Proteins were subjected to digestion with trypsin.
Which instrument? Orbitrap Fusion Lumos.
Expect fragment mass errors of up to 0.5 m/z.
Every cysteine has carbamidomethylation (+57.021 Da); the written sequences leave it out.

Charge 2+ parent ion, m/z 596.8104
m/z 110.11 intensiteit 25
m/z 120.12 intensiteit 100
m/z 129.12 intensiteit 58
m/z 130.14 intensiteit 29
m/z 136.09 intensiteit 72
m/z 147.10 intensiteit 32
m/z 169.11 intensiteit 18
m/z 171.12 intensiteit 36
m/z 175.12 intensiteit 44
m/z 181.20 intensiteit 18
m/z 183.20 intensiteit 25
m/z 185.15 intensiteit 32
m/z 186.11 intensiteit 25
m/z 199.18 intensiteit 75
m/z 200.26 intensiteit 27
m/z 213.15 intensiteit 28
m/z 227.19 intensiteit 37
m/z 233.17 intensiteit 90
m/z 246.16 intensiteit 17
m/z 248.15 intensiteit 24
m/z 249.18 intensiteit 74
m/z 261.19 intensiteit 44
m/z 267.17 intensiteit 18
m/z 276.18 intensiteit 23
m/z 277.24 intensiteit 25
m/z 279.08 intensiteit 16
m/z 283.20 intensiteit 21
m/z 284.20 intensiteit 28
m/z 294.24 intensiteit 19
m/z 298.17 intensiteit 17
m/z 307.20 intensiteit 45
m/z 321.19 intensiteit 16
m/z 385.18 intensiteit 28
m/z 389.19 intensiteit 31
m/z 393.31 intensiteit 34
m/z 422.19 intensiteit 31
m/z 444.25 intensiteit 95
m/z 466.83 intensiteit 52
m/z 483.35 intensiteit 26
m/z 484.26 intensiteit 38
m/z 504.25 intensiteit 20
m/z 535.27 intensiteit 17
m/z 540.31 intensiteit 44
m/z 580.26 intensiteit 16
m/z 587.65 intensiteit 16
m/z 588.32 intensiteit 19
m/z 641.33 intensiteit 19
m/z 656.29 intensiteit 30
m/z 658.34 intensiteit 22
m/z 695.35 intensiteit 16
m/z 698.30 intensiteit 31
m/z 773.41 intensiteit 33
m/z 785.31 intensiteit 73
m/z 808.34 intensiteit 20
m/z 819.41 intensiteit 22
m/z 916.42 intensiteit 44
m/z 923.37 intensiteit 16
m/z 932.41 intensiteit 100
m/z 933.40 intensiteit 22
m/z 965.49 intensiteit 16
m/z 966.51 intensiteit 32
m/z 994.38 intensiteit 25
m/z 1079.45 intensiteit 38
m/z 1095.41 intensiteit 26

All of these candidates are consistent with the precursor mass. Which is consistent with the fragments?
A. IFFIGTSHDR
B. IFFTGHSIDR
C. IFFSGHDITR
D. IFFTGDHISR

C

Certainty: almost certain
Ion assignments: 120.12 -> imm. F; 932.41 -> y8; 233.17 -> a2; 785.31 -> y7; 466.83 -> y8(2+); 175.12 -> y1; 261.19 -> b2; 540.31 -> y9(2+); 1079.45 -> y9; 393.31 -> y7(2+); 698.30 -> y6; 389.19 -> y3; 110.11 -> imm. H; 276.18 -> y2; 933.40 -> y8 isotope; 504.25 -> y4; 641.33 -> y5; 321.19 -> y5(2+); 587.65 -> p-H2O(2+)